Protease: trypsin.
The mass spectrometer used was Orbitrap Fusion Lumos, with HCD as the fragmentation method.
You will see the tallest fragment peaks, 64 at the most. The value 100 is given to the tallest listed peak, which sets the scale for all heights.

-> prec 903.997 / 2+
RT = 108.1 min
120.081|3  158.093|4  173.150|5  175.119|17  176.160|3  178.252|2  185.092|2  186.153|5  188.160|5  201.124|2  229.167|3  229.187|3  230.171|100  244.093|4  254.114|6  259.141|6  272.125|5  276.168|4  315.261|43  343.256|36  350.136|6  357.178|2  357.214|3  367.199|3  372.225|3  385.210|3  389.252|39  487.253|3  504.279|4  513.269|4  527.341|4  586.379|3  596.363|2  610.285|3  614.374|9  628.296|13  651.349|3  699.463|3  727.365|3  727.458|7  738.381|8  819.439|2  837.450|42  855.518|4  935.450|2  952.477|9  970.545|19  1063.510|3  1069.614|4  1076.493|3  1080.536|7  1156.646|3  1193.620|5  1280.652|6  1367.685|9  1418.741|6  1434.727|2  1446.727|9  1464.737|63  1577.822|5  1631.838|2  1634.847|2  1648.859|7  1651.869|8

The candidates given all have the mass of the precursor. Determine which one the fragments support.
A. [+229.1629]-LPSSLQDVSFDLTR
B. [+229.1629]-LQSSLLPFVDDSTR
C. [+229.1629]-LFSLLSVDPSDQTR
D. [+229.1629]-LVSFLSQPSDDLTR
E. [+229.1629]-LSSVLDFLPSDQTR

Choice A ([+229.1629]-LPSSLQDVSFDLTR). Ion types: b and y; matched: 22 for A, 4 for B, 4 for C, 7 for D and 4 for E.

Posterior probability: 99%
Marked peaks:
  175.119 y1
  276.168 y2
  389.252 y3
  504.279 y4
  651.349 y5
  738.381 y6
  837.450 y7
  952.477 y8
  1080.536 y9
  1193.620 y10
  1280.652 y11
  1367.685 y12
  1464.737 y13
  343.256 b1
  527.341 b3
  614.374 b4
  727.458 b5
  855.518 b6
  970.545 b7
  1069.614 b8
  1156.646 b9
  1418.741 b11
  158.093 y1-NH3
  259.141 y2-NH3
  372.225 y3-NH3
  487.253 y4-NH3
  819.439 y7-H2O
  935.450 y8-NH3
  1063.510 y9-NH3
  1446.727 y13-H2O
  596.363 b4-H2O
  315.261 a1
  586.379 a4
  699.463 a5
  185.092 int(PS)
  201.124 int(SL)
  244.093 int(QD)
  254.114 int(PSS-H2O)
  272.125 int(PSS)
  350.136 int(SFD)
  357.178 int(LQD)
  385.210 int(PSSL)
  513.269 int(PSSLQ)
  628.296 int(PSSLQD)
  120.081 immonium F
  230.171 cleaved tag